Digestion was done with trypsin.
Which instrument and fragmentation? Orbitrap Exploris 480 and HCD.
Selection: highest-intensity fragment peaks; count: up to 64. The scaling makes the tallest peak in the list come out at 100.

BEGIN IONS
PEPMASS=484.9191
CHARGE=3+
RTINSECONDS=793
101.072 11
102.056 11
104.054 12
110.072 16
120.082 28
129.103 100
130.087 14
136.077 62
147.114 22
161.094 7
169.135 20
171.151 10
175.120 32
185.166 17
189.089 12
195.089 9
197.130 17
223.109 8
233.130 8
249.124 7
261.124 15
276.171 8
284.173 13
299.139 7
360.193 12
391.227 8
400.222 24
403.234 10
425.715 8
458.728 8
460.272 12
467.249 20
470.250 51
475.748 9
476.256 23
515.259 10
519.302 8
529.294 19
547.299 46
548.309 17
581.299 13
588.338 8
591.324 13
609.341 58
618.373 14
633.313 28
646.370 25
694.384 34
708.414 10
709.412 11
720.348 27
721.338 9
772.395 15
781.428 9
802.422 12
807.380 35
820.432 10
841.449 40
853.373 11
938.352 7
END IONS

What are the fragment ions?
175.120 = y1 +R, 470.250 = y4 +SAH, 633.313 = y5 +Y, 720.348 = y6 +S, 807.380 = y7 +S, 460.272 = b4, 547.299 = b5 +S, 646.370 = b6 +V, 820.432 = b8 +SS, 529.294 = b5-H2O, 802.422 = b8-H2O, 618.373 = a6, 110.072 = H immonium, 120.082 = F immonium, 136.077 = Y immonium

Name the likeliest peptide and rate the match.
{"RGFVSVSSYSAHR": "near certain, 99%"}

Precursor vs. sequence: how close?
The error is +5.9 ppm, given a calculated m/z of 484.9163.